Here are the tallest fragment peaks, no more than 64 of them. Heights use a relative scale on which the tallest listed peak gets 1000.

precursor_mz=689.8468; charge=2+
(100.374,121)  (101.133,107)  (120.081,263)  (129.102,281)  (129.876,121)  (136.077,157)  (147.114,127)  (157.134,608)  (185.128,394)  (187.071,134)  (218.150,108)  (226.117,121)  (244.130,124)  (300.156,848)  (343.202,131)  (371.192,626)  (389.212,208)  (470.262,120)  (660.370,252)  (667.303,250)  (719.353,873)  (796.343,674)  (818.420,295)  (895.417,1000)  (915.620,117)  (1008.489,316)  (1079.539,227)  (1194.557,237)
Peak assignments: {"y1": 147.114, "y3": 389.212, "y5": 667.303, "y6": 796.343, "y7": 895.417, "y8": 1008.489, "y9": 1079.539, "y10": 1194.557, "b2": 185.128, "b3": 300.156, "b4": 371.192, "y1-H2O": 129.102, "a2": 157.134, "internal DA": 187.071, "imm Y": 136.077}
Proposed peptide: ALDALVEDYNQK 99%
Modifications: none
Formula: C60H95N15O22
Mass error: +1.0 ppm
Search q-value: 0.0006
Protein match: Glutamate decarboxylase (CPZ25_017700, A0A4P9CDW7)
Observed mass: 1377.679 Da
Order taken from the database: A1-L2, D8-Y9, N10-Q11

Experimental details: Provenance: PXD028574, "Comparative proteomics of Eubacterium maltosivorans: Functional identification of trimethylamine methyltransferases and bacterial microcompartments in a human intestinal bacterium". Taxonomy: Eubacterium maltosivorans. The protein sample was treated with trypsin for digestion. Acquisition: HCD on Orbitrap Exploris 480.